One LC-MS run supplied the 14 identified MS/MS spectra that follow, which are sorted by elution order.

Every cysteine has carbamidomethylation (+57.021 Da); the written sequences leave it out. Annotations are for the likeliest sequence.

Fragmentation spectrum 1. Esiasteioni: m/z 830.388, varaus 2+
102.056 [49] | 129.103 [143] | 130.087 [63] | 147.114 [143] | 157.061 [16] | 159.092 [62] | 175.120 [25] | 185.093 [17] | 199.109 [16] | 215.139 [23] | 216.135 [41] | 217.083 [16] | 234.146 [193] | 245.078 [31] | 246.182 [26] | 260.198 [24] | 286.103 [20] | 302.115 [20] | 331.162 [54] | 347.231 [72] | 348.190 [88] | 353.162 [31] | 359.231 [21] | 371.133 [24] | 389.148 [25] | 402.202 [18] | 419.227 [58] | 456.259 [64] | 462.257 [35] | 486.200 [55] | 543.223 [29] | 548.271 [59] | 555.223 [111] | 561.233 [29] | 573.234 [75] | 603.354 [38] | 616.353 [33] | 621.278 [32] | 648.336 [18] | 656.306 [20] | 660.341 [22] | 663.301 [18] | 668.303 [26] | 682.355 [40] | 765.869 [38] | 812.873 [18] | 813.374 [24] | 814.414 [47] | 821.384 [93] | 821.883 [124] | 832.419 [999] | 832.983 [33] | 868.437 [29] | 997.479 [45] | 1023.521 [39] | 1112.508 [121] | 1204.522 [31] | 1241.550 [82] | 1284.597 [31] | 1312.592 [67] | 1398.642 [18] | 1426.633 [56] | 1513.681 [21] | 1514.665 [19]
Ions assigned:
147.114,y1
234.146,y2
348.190,y3
419.227,y4
548.271,y5
663.301,y6
1204.522,y10
765.869,y13^2
456.259,b4
682.355,b6
868.437,b7
997.479,b8
1112.508,b9
1241.550,b10
621.278,b10^2
1312.592,b11
1426.633,b12
129.103,y1-18
130.087,y1-17
216.135,y2-18
331.162,y3-17
402.202,y4-17
102.056,a1
1284.597,a11
1398.642,a12
821.384,precursor-18^2
821.883,precursor-17^2
217.083,int ED-28
245.078,int ED
159.092,imm(W)
Likeliest peptide: EGIRPEWEDEANSK [99%]

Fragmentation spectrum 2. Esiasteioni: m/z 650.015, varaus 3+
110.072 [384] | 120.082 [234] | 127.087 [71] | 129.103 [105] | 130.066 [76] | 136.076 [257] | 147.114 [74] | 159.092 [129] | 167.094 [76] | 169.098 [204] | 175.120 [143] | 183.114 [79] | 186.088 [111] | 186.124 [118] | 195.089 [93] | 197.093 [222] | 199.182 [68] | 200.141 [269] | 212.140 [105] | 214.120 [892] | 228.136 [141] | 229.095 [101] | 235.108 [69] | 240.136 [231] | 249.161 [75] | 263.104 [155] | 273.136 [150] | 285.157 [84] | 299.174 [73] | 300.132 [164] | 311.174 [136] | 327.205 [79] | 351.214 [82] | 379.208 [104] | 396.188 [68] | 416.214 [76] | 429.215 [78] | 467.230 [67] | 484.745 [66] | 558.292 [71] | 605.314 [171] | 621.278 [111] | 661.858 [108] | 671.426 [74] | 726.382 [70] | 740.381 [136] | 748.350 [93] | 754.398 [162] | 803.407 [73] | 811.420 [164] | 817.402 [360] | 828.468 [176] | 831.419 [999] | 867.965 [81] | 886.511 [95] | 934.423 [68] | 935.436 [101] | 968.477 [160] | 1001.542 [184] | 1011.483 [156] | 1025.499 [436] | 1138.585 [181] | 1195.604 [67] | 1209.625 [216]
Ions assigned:
175.120,y1
621.278,y6
831.419,y8
416.214,y8^2
968.477,y9
484.745,y9^2
1025.499,y10
1138.585,y11
1209.625,y12
605.314,y12^2
661.858,y13^2
754.398,y16^2
811.420,y17^2
867.965,y18^2
214.120,b2
327.205,b3
197.093,b2-17
186.124,a2
167.094,int GH-28
186.088,int GGA
195.089,int GH
200.141,int NL-28
228.136,int NL
229.095,int NGG
285.157,int LNG
299.174,int GGAI
300.132,int NGGA
379.208,int ALGH
110.072,imm(H)
Likeliest peptide: VNLNGGAIALGHPLGCTGAR [99%]

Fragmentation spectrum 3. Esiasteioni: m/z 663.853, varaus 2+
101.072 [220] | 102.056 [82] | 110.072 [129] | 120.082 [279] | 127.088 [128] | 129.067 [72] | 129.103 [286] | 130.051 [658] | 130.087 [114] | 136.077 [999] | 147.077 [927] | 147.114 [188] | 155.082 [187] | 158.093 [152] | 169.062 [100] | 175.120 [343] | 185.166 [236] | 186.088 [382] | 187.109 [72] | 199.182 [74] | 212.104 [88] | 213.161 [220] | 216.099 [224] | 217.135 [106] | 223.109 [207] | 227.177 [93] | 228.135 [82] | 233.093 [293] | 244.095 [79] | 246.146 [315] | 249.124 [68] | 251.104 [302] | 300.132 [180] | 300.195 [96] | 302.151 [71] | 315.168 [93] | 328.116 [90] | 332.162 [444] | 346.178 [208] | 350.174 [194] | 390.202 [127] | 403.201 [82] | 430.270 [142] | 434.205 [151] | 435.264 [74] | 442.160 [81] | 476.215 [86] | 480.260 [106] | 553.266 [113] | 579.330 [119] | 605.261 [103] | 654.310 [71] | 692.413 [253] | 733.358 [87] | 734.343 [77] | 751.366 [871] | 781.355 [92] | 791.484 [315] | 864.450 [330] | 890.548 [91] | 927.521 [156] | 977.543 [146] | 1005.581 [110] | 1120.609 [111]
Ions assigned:
147.114,y1
390.202,y3
553.266,y4
654.310,y5
751.366,y6
864.450,y7
977.543,y8
251.104,b2
350.174,b3
129.103,y1-18
130.087,y1-17
733.358,y6-18
734.343,y6-17
233.093,b2-18
332.162,b3-18
223.109,a2
300.195,int SVI
476.215,int PTYN
605.261,int PTYNE
102.056,imm(E)
136.077,imm(Y)
Likeliest peptide: YSVILPTYNEK [99%]

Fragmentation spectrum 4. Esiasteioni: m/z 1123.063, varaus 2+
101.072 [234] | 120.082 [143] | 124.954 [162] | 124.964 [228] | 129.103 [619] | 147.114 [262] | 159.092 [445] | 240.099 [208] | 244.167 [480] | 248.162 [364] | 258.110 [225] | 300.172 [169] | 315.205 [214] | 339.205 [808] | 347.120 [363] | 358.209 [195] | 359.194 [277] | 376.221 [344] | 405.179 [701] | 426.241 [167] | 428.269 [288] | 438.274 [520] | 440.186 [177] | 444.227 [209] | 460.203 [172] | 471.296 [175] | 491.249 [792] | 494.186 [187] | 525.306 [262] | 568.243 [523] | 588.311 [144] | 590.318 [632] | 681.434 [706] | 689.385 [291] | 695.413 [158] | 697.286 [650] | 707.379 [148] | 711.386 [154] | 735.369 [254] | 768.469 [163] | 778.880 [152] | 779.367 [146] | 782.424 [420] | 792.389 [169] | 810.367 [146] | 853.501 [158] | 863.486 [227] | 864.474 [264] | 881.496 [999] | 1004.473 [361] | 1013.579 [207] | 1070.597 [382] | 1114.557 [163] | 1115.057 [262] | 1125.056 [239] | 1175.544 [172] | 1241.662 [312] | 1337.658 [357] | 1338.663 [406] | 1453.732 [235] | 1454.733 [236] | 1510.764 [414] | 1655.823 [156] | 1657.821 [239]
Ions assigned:
147.114,y1
248.162,y2
376.221,y3
491.249,y4
590.318,y5
689.385,y6
1013.579,y9
1070.597,y10
1241.662,y12
1453.732,y14
1510.764,y15
1657.821,y16
428.269,b3
588.311,b4
735.369,b5
792.389,b6
1004.473,b8
1175.544,b10
778.880,b14^2
1655.823,b15
129.103,y1-18
358.209,y3-18
359.194,y3-17
1338.663,y13-18
707.379,a5
1114.557,precursor-17^2
460.203,int IWC
494.186,int WCF
101.072,imm(Q)
120.082,imm(F)
159.092,imm(W)
1115.057,precursor-17^2 isotope
1454.733,y14 isotope
Likeliest peptide: KIWCFGPDGNGPNLVVDQTK [99%]

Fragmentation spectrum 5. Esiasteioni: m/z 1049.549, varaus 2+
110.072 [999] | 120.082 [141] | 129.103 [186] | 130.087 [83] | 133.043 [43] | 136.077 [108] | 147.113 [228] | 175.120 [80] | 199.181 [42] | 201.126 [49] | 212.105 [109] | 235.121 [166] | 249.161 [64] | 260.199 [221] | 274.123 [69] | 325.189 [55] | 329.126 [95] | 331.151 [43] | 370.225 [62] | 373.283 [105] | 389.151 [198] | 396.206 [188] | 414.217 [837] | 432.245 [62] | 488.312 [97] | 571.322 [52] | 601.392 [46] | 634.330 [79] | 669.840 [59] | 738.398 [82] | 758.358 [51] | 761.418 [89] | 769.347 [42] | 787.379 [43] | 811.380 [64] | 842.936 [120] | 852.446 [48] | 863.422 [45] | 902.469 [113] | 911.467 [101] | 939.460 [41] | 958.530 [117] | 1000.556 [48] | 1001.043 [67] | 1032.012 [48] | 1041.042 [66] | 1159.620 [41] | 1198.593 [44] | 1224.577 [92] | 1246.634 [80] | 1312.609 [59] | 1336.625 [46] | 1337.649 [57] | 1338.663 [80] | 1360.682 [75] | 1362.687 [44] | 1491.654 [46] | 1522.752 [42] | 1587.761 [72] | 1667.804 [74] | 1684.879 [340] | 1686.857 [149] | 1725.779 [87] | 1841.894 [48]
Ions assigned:
147.113,y1
260.199,y2
373.283,y3
488.312,y4
601.392,y5
761.418,y6
1159.620,y10
1246.634,y11
1360.682,y12
1684.879,y15
842.936,y15^2
911.467,y16^2
414.217,b3
738.398,b6
852.446,b7
939.460,b8
1224.577,b11
1337.649,b12
1725.779,b15
129.103,y1-18
130.087,y1-17
902.469,y16-18^2
396.206,b3-18
249.161,a2
1041.042,precursor-17^2
212.105,int PN
235.121,int HP
274.123,int IC
325.189,int PNI
389.151,int CLD
110.072,imm(H)
133.043,imm(C(cam))
136.077,imm(Y)
1338.663,b12 isotope
Likeliest peptide: IYHPNINSNGNICLDILK [99%]

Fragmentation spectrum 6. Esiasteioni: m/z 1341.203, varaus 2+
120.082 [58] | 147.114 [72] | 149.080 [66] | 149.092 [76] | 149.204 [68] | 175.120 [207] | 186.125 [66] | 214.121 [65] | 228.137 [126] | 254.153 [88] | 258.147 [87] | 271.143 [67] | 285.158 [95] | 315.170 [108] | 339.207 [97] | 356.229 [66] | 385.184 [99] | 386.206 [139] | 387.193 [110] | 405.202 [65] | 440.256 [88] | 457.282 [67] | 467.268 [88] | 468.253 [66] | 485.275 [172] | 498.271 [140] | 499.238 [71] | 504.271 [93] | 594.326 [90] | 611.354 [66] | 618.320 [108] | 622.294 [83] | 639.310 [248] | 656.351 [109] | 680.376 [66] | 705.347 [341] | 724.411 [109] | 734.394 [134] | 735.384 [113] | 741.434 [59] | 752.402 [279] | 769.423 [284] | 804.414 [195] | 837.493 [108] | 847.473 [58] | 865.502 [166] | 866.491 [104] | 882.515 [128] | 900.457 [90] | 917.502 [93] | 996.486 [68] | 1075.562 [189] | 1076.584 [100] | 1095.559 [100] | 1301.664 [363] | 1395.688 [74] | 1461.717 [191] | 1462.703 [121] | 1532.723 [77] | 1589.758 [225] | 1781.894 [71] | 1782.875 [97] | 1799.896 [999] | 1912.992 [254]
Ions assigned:
147.114,y1
405.202,y3
504.271,y4
618.320,y5
705.347,y6
804.414,y7
917.502,y8
1075.562,y10
1301.664,y12
1461.717,y13
1532.723,y14
1589.758,y15
1799.896,y17
900.457,y17^2
1912.992,y18
386.206,b4
485.275,b5
769.423,b8
882.515,b9
258.147,y2-18
387.193,y3-18
1781.894,y17-18
1782.875,y17-17
254.153,b3-18
467.268,b5-18
468.253,b5-17
639.310,b7-17
752.402,b8-17
457.282,a5
741.434,a8
186.125,int NV-28
214.121,int NV
228.137,int LN
271.143,int NVG
285.158,int GNI
315.170,int SLN
339.207,int PLGA
385.184,int NVGN
499.238,int PLGAC
Likeliest peptide: ASLNVGNILPLGACPEGTIVSNVEEK [99%]

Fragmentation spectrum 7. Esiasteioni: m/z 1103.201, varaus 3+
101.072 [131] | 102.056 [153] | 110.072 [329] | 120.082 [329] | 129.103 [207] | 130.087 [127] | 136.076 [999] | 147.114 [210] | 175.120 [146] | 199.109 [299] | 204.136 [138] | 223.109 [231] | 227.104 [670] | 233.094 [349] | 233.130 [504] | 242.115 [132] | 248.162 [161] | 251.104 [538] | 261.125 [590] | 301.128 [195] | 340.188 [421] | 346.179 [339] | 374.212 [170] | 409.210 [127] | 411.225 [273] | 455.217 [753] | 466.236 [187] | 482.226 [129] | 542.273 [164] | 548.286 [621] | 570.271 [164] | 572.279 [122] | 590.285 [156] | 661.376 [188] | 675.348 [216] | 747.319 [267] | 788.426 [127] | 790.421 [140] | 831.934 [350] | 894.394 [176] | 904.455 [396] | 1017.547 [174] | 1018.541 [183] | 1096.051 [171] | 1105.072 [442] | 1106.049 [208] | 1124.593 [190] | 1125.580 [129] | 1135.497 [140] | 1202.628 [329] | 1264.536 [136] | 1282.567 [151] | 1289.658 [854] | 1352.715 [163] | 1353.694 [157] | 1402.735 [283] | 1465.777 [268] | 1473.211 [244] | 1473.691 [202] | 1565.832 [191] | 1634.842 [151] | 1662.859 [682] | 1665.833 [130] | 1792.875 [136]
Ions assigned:
147.114,y1
248.162,y2
411.225,y3
548.286,y4
661.376,y5
790.421,y6
904.455,y7
1017.547,y8
1202.628,y10
1289.658,y11
1402.735,y12
1662.859,y14
831.934,y14^2
251.104,b2
590.285,b5
129.103,y1-18
130.087,y1-17
233.094,b2-18
346.179,b3-18
572.279,b5-18
223.109,a2
199.109,int PE-28
227.104,int PE
233.130,int PY-28
261.125,int PY
340.188,int LPE
374.212,int PYI
455.217,int PELD
747.319,int PELDYE
101.072,imm(Q)
102.056,imm(E)
110.072,imm(H)
120.082,imm(F)
136.076,imm(Y)
Likeliest peptide: YSLPELDYEFSATEPYISGQINEIHYTK [99%]

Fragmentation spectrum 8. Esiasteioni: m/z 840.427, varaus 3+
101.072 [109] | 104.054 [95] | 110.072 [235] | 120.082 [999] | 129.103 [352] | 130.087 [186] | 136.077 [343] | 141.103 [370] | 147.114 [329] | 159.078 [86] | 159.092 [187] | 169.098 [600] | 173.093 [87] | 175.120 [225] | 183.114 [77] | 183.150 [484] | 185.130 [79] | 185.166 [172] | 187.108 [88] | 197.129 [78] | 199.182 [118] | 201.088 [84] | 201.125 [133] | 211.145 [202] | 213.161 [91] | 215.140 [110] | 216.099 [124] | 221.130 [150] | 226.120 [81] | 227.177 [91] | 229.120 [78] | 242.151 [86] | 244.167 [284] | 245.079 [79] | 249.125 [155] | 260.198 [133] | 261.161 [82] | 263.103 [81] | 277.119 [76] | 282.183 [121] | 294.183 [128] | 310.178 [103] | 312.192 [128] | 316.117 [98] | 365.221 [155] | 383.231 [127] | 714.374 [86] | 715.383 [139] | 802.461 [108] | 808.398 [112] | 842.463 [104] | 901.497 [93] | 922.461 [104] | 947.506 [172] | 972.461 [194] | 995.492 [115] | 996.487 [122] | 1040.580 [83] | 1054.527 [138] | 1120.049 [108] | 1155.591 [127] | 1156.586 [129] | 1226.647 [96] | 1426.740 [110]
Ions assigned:
147.114,y1
260.198,y2
802.461,y7
1040.580,y9
995.492,y18^2
169.098,b2
282.183,b3
383.231,b4
129.103,y1-18
130.087,y1-17
365.221,b4-18
141.103,a2
294.183,int PIT-18
312.192,int PIT
316.117,int DEA
101.072,imm(Q)
110.072,imm(H)
120.082,imm(F)
Likeliest peptide: APITFFDEATSALDTHTEQALLK [90%]

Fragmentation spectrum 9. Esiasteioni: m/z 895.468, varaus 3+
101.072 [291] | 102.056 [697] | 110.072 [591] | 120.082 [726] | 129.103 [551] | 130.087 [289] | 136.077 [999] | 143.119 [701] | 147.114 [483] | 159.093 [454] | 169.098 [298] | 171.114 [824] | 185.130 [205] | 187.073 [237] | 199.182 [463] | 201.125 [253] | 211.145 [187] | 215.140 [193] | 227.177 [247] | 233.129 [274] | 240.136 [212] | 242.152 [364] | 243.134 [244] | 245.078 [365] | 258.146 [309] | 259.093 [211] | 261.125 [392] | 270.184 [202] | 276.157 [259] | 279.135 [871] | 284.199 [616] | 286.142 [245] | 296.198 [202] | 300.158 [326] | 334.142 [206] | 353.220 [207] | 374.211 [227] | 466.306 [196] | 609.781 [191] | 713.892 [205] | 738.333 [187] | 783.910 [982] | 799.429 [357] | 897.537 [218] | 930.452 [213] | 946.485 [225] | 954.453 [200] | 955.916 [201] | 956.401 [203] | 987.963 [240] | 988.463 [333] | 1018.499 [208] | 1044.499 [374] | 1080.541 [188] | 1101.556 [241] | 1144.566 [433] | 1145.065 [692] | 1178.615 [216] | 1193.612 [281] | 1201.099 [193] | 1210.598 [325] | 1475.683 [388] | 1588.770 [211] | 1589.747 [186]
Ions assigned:
147.114,y1
276.157,y2
930.452,y16^2
987.963,y17^2
1044.499,y18^2
1144.566,y20^2
1201.099,y21^2
171.114,b2
284.199,b3
129.103,y1-18
130.087,y1-17
258.146,y2-18
466.306,b5-18
143.119,a2
102.056,imm(E)
159.093,imm(W)
988.463,y17^2 isotope
1145.065,y20^2 isotope
Likeliest peptide: LGILSLLDEESRLPAGNDESWIEK [90%]

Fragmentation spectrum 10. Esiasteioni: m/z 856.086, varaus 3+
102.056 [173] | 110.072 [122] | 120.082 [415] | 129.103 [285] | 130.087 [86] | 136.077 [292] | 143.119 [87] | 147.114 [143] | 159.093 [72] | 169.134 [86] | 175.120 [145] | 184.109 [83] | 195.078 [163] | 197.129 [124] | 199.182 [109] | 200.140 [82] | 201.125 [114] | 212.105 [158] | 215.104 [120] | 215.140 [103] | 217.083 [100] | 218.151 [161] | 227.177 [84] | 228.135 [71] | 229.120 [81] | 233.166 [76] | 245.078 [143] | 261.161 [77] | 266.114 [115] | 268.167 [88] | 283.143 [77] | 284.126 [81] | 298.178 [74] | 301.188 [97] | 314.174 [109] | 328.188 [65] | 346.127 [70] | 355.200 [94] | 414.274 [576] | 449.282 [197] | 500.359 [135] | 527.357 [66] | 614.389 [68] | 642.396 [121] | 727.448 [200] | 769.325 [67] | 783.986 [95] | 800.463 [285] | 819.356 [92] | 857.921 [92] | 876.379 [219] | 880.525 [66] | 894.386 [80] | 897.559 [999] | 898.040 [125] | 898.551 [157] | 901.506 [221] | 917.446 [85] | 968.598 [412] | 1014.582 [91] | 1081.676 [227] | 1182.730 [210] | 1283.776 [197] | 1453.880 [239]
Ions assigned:
147.114,y1
218.151,y2
414.274,y4
527.357,y5
614.389,y6
800.463,y8
901.506,y9
1014.582,y10
261.161,b2
894.386,b7
129.103,y1-18
130.087,y1-17
200.140,y2-18
201.125,y2-17
876.379,b7-18
233.166,a2
268.167,int PVA
298.178,int SLP
314.174,int EAL
346.127,int ETD
102.056,imm(E)
120.082,imm(F)
Likeliest peptide: LFDCMNLETDEALLTGESLPVAK [90%]

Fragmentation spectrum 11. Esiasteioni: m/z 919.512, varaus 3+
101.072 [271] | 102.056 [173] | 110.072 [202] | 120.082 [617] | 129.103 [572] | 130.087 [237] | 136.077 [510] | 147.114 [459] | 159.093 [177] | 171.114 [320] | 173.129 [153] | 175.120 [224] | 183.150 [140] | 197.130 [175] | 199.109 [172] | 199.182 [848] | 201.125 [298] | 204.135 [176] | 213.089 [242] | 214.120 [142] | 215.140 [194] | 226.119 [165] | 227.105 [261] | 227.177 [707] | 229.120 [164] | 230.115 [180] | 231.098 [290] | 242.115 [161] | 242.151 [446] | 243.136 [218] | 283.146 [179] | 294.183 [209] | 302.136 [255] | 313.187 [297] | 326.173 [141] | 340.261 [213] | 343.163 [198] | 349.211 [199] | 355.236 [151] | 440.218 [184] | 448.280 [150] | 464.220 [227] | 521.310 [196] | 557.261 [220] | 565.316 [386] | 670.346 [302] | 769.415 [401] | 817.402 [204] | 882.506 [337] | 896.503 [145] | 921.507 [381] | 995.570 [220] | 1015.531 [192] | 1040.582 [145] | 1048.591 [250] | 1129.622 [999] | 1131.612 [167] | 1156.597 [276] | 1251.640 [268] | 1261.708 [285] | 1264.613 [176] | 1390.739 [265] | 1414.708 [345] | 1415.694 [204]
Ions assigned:
147.114,y1
349.211,y3
448.280,y4
1129.622,y10
565.316,y10^2
227.177,b2
896.503,b8
995.570,b9
129.103,y1-18
130.087,y1-17
1015.531,y9-17
199.182,a2
343.163,int QDV
440.218,int PQDV
557.261,int PETTQ
670.346,int PETTQI
101.072,imm(Q)
102.056,imm(E)
Likeliest peptide: LLPETTQIVLLSATM(ox)PQDVLEVTTK [90%]

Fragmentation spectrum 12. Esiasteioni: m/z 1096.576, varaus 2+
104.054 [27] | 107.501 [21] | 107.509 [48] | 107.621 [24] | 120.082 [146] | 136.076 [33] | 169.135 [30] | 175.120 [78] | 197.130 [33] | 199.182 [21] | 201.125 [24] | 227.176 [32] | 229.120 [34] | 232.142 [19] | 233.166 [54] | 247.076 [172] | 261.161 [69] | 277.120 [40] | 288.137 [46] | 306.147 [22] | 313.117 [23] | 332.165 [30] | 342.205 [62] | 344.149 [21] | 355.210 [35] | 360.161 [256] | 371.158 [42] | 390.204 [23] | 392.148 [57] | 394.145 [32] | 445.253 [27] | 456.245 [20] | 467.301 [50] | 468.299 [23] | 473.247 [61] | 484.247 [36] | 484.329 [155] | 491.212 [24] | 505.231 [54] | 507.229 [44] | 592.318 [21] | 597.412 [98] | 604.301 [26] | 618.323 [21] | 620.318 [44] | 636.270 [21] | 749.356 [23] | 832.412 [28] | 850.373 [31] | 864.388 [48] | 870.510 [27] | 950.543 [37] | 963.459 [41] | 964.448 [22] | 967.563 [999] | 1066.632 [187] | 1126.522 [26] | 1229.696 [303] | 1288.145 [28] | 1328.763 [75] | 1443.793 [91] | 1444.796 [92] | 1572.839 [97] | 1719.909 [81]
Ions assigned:
175.120,y1
484.329,y4
597.412,y5
870.510,y8
967.563,y9
1066.632,y10
1229.696,y11
1328.763,y12
1443.793,y13
1572.839,y14
1719.909,y15
247.076,b2
360.161,b3
473.247,b4
620.318,b5
749.356,b6
864.388,b7
963.459,b8
1126.522,b9
467.301,y4-17
950.543,y9-17
332.165,a3
445.253,a4
592.318,a5
169.135,int VP-28
197.130,int VP
199.182,int IL-28
201.125,int DI-28
227.176,int IL
229.120,int DI
233.166,int LF-28
261.161,int LF
277.120,int FE
342.205,int DIL
344.149,int EDV
371.158,int PGSE
390.204,int LFE
392.148,int FED
484.247,int PGSEI
505.231,int LFED
104.054,imm(M)
120.082,imm(F)
136.076,imm(Y)
1444.796,y13 isotope
Likeliest peptide: MDILFEDVYVPGSEIPVLR [99%]

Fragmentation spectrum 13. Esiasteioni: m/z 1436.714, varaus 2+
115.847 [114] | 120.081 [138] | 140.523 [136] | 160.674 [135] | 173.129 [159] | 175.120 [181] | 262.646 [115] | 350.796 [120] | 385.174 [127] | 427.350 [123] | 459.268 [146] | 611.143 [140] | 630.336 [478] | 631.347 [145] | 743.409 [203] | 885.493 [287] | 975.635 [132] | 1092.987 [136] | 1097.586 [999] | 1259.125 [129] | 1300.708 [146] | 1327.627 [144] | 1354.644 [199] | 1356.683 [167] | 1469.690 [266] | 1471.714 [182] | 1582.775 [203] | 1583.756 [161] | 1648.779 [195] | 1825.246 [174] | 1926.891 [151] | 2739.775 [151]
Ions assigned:
175.120,y1
459.268,y5
630.336,y7
743.409,y8
885.493,y10
1097.586,y12
1354.644,y14
1469.690,y15
1582.775,y16
1327.627,y26-18^2
385.174,b4-18
173.129,a2
120.081,imm(F)
Likeliest peptide: SLSDLGFNLEDVLDQEPDAALGNGGLGR [90%]

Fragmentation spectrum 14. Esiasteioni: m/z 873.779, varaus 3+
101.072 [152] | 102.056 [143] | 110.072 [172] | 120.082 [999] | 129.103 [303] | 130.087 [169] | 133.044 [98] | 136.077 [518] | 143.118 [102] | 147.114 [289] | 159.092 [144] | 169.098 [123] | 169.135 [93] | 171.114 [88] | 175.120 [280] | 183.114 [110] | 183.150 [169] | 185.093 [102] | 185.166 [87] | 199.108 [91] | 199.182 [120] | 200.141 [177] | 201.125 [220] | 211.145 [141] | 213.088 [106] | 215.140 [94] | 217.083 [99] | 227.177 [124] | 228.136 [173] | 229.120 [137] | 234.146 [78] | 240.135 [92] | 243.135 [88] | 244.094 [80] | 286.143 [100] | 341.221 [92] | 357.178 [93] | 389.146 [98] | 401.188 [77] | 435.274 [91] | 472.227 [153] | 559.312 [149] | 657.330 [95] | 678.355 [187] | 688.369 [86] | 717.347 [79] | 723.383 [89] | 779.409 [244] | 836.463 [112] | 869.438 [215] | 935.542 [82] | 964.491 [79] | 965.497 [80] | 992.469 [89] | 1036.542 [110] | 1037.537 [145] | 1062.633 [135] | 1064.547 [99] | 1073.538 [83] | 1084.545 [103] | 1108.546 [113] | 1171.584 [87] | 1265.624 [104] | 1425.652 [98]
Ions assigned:
175.120,y1
435.274,y3
678.355,y6
779.409,y7
1036.542,y10
1265.624,y13
1425.652,y14
228.136,b2
341.221,b3
869.438,b9
1073.538,y22-18^2
965.497,b10-17
200.141,a2
244.094,int DAG
286.143,int GID
357.178,int IDAG
120.082,imm(F)
133.044,imm(C(cam))
Likeliest peptide: NLIDAGIDGLIVCGGDGSLTGADLFR [90%]

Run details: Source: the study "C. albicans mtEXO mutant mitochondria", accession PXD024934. The sample is from Candida albicans. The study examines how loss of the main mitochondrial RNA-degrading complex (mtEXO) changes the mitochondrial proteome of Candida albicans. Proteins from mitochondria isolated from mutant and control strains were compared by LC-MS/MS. Conditions of this sample: material: isolated mitochondria; extract: FASP trypsin digest. The proteins underwent trypsin digestion. Fragmentation by HCD; spectra measured on LTQ Orbitrap Elite.